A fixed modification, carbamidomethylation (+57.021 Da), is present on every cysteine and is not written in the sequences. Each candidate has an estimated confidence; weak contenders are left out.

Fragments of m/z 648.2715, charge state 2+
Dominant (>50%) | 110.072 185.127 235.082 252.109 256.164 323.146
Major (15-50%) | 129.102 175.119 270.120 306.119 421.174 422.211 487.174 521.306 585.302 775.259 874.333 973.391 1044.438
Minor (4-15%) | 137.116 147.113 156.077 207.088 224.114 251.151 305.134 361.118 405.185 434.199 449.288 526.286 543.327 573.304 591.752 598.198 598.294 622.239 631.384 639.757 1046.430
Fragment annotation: 270.120 = y2 +HN; 487.174 = y4 +GC; 775.259 = y6 +CQ; 874.333 = y7 +V; 973.391 = y8 +V; 1044.438 = y9 +A; 252.109 = b2 +NH; 323.146 = b3 +A; 422.211 = b4 +V; 405.185 = b7 2+ +VCQ; 598.198 = y5-NH3; 235.082 = b2-NH3; 305.134 = b3-H2O; 306.119 = b3-NH3; 224.114 = a2; 639.757 = precursor-NH3 2+; 110.072 = imm. H
Call: NHAVVCQGCHN, almost certain
Modifications: only the fixed ones
Elemental formula: C50H78N20O17S2
Calculated monoisotopic mass: 1294.5295 Da
Matched intensity: 55%
Bonds covered: 6 of 10
Protein match: Testin (TES, Q9UGI8)
Position in protein: 356-366
Protein's organism: Homo sapiens
Measured neutral mass: 1294.528 Da
Residues the ladder does not order: N1-H2, C6-Q7, G8-C9, H10-N11

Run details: The sample comes from Homo sapiens. How were the ions fragmented? By HCD.